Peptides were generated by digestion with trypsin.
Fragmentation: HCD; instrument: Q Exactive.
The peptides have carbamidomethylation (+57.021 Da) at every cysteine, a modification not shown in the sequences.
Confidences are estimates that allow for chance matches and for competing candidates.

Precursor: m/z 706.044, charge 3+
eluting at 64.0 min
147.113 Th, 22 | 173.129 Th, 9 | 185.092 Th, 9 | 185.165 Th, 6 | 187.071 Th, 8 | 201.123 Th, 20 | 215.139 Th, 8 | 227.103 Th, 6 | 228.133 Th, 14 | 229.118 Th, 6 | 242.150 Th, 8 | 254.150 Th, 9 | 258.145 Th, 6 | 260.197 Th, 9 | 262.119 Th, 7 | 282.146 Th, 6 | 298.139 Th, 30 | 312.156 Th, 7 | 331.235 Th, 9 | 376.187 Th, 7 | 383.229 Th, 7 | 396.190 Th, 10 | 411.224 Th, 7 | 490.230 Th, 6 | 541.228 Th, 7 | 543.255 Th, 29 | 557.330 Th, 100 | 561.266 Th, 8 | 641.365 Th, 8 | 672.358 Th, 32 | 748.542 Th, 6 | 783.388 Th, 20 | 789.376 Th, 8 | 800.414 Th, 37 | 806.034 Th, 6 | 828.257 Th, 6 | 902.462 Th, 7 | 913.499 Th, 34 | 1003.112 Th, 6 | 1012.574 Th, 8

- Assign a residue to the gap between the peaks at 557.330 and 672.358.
  The residue matching the gap of 115.028 is aspartate (D), residue mass 115.027.

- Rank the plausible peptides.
  EGINFIDITTVLQDPEALK [very high]

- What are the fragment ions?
  y5 (557.330) | y7 (800.414) | y8 (913.499) | y6 (672.358) | internal PEA (298.139) | b5-H2O (543.255) | y1 (147.113) | internal TV (201.123) | y7-NH3 (783.388) | internal IN (228.133) | b4-H2O (396.190) | y2 (260.197) | y3 (331.235) | internal TV-CO (173.129) | y9 (1012.574) | b7 (789.376) | internal IT (215.139) | b2 (187.071) | b5 (561.266) | internal LQ (242.150) | internal NF (262.119) | internal FID (376.187) | internal PEAL (411.224) | b8 (902.462) | internal NFID (490.230) | internal PE (227.103) | b3-H2O (282.146) | internal ID (229.118)

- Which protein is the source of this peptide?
  Adenine phosphoribosyltransferase (apt, A3DF48, Acetivibrio thermocellus), residues 16 to 34.

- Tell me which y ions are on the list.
  y1, y2, y3, y5, y6, y7, y8 and y9.

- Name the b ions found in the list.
  b2, b5, b7 and b8.

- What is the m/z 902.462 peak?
  m/z 902.462 is identified as b8, representing the first 8 residues (EGINFIDI), charge 1+.